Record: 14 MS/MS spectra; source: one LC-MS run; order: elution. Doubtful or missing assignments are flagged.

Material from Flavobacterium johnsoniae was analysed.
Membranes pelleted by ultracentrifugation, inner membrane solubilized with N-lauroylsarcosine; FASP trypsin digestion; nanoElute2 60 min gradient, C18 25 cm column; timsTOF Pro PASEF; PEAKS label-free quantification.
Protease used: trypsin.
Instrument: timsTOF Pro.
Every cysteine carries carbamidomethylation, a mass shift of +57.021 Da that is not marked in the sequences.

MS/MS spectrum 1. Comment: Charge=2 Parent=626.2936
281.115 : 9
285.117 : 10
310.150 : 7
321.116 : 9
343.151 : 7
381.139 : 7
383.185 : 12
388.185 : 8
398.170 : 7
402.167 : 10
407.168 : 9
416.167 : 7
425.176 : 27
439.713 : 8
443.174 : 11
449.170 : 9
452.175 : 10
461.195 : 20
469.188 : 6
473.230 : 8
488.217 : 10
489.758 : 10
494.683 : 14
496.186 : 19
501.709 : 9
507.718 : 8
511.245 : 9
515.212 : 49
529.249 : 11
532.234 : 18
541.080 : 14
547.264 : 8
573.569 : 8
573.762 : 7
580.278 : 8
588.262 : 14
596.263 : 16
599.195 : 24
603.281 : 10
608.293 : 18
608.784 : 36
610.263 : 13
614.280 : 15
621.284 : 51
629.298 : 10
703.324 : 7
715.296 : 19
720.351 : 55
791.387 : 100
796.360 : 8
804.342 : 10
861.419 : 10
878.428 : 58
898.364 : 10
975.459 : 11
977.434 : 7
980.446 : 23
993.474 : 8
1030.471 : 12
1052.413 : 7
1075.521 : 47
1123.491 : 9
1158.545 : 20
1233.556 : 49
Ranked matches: {"GTTNSAVTDNSGK": 0.90}
Interpreted peaks: [(791.387, "y8"), (878.428, "y9"), (720.351, "y7"), (621.284, "y6"), (515.212, "b6-17"), (461.195, "b5"), (532.234, "b6"), (614.280, "b7-17"), (603.281, "y6-18"), (488.217, "y10-17^2"), (547.264, "y11^2"), (388.185, "y4-17"), (439.713, "y9^2"), (703.324, "y7-17")]

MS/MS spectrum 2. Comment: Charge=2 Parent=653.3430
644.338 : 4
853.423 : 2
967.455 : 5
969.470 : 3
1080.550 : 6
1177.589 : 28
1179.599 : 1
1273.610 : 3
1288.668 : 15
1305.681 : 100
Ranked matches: {"KPIDYQEKER": 0.90}
Interpreted peaks: [(1305.681, "precursor"), (1177.589, "y9"), (1080.550, "y8"), (967.455, "y7"), (644.338, "precursor-18^2")]

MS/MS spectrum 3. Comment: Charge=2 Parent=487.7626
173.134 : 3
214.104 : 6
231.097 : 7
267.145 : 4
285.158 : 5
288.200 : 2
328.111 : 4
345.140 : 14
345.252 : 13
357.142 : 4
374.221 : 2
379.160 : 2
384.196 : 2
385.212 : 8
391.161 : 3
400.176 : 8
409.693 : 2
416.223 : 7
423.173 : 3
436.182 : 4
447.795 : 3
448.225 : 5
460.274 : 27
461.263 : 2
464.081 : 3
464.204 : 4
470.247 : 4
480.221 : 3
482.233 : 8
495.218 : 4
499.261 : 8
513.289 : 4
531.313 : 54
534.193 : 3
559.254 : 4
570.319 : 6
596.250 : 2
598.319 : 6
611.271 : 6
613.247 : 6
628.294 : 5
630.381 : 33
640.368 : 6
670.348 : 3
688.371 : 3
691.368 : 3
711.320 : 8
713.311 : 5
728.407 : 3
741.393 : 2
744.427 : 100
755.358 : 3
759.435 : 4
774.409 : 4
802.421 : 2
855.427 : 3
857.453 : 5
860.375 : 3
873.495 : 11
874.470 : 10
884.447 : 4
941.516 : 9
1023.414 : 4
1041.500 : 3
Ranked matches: {"TENVADVVK": 0.99}
Interpreted peaks: [(744.427, "y7"), (531.313, "y5"), (630.381, "y6"), (460.274, "y4"), (345.140, "b3"), (345.252, "y3"), (231.097, "b2"), (613.247, "b6-17"), (285.158, "NVA internal"), (328.111, "b3-17")]

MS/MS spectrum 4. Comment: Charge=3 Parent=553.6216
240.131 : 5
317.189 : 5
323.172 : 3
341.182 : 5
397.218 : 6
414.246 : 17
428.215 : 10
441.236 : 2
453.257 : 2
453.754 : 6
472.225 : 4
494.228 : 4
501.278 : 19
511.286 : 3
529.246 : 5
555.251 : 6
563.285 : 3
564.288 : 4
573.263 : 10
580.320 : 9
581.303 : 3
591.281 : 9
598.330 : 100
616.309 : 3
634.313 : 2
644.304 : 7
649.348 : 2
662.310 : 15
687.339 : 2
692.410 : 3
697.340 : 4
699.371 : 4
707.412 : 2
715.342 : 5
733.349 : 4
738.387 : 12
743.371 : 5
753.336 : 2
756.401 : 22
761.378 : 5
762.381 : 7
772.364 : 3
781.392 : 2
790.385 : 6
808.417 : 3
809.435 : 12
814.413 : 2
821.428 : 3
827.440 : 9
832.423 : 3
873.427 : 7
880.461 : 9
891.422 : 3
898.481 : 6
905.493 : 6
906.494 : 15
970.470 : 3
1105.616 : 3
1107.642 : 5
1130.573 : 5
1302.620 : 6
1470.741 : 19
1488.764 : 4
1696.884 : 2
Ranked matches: {"VAPAATSYAAGTPSPAAR": 0.99}
Interpreted peaks: [(598.330, "b7"), (756.401, "y8"), (501.278, "y5"), (1470.741, "y16-18"), (414.246, "y4"), (738.387, "y8-18"), (809.435, "y9-18"), (428.215, "PAATS internal"), (827.440, "y9"), (591.281, "PAATSY internal"), (880.461, "y10-18"), (580.320, "b7-18"), (1302.620, "y14-18"), (397.218, "y4-17"), (898.481, "y10"), (341.182, "y7-18^2"), (743.371, "b8-18"), (1130.573, "y12-18"), (761.378, "b8"), (317.189, "y3"), (699.371, "y7"), (1488.764, "y16"), (511.286, "b6"), (616.309, "y13-18^2"), (581.303, "y6-17"), (832.423, "b9"), (687.339, "y15-18^2"), (814.413, "b9-18"), (441.236, "y10-17^2")]

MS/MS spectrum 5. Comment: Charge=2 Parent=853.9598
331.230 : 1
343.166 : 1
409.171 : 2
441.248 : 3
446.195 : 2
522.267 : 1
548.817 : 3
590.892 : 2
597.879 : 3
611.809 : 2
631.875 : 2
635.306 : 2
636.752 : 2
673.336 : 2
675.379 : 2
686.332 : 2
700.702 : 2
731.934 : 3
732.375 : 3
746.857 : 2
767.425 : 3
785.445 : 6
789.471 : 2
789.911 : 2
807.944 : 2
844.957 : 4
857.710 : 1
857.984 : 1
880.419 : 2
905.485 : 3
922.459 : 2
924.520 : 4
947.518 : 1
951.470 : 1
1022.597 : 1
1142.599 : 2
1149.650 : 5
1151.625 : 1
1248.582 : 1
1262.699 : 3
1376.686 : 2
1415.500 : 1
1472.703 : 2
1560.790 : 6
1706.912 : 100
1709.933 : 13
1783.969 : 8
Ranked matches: {"EDLSIQVHPNDKLAK": 0.99}
Interpreted peaks: [(1706.912, "precursor"), (785.445, "y7"), (1560.790, "b14"), (1149.650, "y10"), (844.957, "precursor-18^2"), (905.485, "y8-17"), (1262.699, "y11"), (731.934, "y13^2"), (1376.686, "b12"), (922.459, "b8"), (675.379, "y12^2"), (631.875, "y11^2"), (686.332, "b6"), (1248.582, "b11"), (331.230, "y3")]

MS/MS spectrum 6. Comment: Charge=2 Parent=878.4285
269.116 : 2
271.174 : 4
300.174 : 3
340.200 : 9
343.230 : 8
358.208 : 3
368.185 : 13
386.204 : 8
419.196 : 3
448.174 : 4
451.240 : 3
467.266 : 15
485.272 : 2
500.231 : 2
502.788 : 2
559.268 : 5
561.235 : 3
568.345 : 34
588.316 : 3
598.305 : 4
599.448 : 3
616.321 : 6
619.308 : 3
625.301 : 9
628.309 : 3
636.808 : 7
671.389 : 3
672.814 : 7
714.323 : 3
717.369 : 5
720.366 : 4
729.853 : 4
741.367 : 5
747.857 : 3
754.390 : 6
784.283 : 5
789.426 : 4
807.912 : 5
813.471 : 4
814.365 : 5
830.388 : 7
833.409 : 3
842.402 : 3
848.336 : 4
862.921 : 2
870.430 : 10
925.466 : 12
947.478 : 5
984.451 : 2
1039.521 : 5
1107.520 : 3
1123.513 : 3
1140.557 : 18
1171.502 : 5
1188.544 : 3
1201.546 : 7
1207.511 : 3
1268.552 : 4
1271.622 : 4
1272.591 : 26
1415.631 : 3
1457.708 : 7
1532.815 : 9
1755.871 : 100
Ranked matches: {"AAGVSVMTNNGGEPGAPVK": 0.90}
Interpreted peaks: [(1755.871, "precursor"), (568.345, "y6"), (1140.557, "y12"), (467.266, "b6-18"), (925.466, "y10"), (386.204, "b5"), (343.230, "y3"), (1457.708, "y15"), (616.321, "b7"), (717.369, "b8"), (1171.502, "b13-17"), (1039.521, "y11"), (814.365, "b9-17"), (598.305, "b7-18"), (1268.552, "b14-17"), (1271.622, "y13"), (588.316, "a7"), (358.208, "a5"), (1188.544, "b13"), (419.196, "SVMT internal"), (485.272, "b6"), (984.451, "b11-18")]

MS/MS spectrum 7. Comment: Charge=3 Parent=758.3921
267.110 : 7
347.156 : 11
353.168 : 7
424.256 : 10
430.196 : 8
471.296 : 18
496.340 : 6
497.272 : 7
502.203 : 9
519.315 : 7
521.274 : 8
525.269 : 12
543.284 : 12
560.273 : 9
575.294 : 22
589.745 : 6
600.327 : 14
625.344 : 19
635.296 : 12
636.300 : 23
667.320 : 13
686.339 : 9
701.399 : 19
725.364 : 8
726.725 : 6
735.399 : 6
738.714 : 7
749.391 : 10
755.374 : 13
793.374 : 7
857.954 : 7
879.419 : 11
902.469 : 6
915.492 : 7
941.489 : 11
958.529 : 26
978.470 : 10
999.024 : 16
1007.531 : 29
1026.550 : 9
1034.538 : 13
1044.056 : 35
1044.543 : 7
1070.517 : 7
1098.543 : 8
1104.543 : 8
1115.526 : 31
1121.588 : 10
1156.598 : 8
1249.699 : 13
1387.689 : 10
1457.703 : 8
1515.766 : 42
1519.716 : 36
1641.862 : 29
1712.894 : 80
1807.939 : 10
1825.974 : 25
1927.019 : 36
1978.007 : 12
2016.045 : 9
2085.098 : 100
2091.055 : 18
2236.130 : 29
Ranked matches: {"STASTIATYQKYGSLTEPNIK": 0.99}
Interpreted peaks: [(2085.098, "y19"), (1712.894, "y15"), (1927.019, "y17"), (1007.531, "y18^2"), (1641.862, "y14"), (958.529, "y9"), (1825.974, "y16"), (625.344, "y11^2"), (471.296, "y4"), (999.024, "y18-17^2"), (600.327, "y5"), (1249.699, "y11"), (1034.538, "y19-17^2"), (543.284, "b6-18"), (941.489, "y9-17"), (347.156, "b4"), (1121.588, "y10"), (1807.939, "y16-18"), (430.196, "b5-18"), (1104.543, "y10-17"), (521.274, "TYQK internal")]

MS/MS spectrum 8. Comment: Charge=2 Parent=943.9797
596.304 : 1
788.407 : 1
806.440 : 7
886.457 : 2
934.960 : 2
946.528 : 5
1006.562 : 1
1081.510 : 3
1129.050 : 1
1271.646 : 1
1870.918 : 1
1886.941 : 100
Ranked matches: {"DAQIGMQHSIPISTNFK": 0.90}
Interpreted peaks: [(1886.941, "precursor"), (806.440, "y7"), (1081.510, "b10"), (886.457, "y16^2"), (596.304, "y5"), (1006.562, "y9")]

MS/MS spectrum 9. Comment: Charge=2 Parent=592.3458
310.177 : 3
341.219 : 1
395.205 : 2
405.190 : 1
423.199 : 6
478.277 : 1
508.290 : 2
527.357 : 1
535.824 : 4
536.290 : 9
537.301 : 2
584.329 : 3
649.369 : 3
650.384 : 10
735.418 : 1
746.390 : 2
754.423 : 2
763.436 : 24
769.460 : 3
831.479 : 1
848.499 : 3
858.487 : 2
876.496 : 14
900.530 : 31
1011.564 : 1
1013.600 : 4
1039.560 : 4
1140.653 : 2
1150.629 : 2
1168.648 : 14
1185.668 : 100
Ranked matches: {"GLIMGNAPAVLK": 0.90}
Interpreted peaks: [(1013.600, "y10"), (769.460, "y8"), (527.357, "y5")]

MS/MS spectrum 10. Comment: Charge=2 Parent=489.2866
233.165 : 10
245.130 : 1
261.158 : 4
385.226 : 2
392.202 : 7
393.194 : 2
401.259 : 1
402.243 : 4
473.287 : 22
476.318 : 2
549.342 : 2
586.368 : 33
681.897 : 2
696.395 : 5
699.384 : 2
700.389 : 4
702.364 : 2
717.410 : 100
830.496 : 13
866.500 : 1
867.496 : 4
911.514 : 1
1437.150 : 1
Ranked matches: {"FIMLAINR": 0.99}
Interpreted peaks: [(717.410, "y6"), (586.368, "y5"), (473.287, "y4"), (830.496, "y7"), (233.165, "a2"), (392.202, "b3"), (402.243, "y3"), (700.389, "y6-17"), (261.158, "b2"), (385.226, "y3-17")]

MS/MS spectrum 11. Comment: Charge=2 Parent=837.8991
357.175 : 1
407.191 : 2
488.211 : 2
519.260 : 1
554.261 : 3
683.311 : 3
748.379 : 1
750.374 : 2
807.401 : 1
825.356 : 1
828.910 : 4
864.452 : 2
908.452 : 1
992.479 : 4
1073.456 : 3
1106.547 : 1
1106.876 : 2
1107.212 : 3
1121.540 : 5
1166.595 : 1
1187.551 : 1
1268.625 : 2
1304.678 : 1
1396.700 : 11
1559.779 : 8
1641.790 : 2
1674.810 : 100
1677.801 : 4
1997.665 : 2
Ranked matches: {"DYKFEELMEITEK": 0.99}
Interpreted peaks: [(1396.700, "y11"), (1559.779, "y12"), (1121.540, "y9"), (828.910, "precursor-18^2"), (992.479, "y8"), (554.261, "b4"), (683.311, "b5"), (1268.625, "y10"), (407.191, "b3"), (750.374, "y6")]

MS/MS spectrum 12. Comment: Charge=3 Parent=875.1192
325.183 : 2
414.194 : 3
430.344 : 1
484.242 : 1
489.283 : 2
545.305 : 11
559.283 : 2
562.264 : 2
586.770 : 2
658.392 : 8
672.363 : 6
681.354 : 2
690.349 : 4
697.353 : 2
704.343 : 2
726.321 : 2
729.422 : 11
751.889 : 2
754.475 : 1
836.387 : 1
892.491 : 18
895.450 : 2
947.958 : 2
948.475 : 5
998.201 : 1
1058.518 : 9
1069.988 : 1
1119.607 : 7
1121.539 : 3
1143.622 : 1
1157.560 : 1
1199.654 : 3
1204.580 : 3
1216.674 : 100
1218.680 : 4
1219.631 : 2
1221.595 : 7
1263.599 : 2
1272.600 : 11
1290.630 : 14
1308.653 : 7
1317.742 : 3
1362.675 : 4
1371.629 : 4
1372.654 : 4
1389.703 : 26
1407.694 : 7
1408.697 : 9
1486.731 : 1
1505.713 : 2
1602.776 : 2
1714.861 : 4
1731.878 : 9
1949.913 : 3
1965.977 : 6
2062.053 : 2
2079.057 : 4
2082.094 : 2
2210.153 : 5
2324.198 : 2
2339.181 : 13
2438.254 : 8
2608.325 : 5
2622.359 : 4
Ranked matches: {"GQVEVNDHLQTSVPNIYAIGDVVR": 0.90}
Interpreted peaks: [(1216.674, "y11"), (1389.703, "b13-18"), (892.491, "y8"), (1290.630, "b12-18"), (2339.181, "y21"), (545.305, "y5"), (729.422, "y7"), (1408.697, "b13+i"), (1731.878, "b16"), (658.392, "y6"), (2438.254, "y22"), (1119.607, "y10"), (1221.595, "b11"), (1407.694, "b13"), (1965.977, "b18"), (2210.153, "y20"), (2079.057, "b19"), (1714.861, "b16-17"), (414.194, "b4"), (1204.580, "b11-17"), (1199.654, "y11-17"), (947.958, "b17^2"), (1219.631, "y22^2"), (704.343, "b13^2"), (2062.053, "b19-17"), (1486.731, "b14-18")]

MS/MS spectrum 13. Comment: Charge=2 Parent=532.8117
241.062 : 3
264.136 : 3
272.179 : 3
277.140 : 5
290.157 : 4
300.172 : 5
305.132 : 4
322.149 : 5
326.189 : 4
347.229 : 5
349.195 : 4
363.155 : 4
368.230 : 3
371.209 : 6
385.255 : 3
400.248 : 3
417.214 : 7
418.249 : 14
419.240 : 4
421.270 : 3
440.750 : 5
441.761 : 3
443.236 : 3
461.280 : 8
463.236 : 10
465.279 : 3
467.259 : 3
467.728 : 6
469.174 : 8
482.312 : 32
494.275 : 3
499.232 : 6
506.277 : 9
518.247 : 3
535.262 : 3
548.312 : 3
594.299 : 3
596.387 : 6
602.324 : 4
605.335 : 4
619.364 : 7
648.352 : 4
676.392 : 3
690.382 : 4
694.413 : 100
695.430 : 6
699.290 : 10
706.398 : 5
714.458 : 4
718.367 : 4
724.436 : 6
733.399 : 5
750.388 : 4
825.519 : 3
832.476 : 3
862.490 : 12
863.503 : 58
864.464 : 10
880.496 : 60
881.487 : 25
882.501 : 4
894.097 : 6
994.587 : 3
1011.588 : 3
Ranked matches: {"ALWYLALSK": 0.75}
Interpreted peaks: [(694.413, "y6"), (880.496, "y7"), (862.490, "y7-18"), (463.236, "LWY internal"), (371.209, "b3"), (440.750, "y7^2"), (347.229, "y3")]

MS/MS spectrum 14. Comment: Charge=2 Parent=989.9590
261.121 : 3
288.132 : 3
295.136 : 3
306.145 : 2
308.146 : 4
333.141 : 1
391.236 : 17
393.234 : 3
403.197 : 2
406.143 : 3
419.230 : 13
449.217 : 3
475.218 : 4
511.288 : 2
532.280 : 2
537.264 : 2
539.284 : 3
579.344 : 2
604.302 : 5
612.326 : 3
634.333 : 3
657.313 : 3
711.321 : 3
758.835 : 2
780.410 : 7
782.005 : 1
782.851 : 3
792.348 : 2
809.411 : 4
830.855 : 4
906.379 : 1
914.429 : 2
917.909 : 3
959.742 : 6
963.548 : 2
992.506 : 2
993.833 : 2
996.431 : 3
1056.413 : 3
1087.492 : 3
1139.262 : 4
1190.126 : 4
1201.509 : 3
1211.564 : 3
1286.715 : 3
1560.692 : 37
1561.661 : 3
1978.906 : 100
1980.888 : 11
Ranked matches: {"FTGLPYVDGDYFGVDEGK": 0.90}
Interpreted peaks: [(1978.906, "precursor"), (1560.692, "y14"), (391.236, "a4"), (419.230, "b4"), (604.302, "y6"), (475.218, "PYVD internal"), (288.132, "b3-18"), (1201.509, "y11"), (914.429, "y8"), (306.145, "b3")]